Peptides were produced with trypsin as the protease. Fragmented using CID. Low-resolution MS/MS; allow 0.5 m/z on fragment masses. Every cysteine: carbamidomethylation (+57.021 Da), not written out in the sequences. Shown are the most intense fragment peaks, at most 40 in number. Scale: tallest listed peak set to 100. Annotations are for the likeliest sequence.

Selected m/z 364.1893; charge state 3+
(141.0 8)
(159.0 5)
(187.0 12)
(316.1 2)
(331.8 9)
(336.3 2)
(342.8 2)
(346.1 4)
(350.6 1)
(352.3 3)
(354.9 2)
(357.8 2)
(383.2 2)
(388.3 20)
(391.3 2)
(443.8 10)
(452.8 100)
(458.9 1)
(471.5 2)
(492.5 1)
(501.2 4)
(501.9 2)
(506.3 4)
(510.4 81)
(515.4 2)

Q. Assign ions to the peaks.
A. 506.3: y(4); 331.8: y(5)²⁺ +R; 388.3: y(6)²⁺ +I; 452.8: y(7)²⁺ +E; 510.4: y(8)²⁺ +D; 187.0: b(2) +AD; 316.1: b(3) +E; 443.8: y(7)-H2O²⁺; 501.2: y(8)-H2O²⁺; 159.0: a(2)

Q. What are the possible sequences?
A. ADEIRDMLK
Confidence in the match: 99%
Lower-ranked matches: none close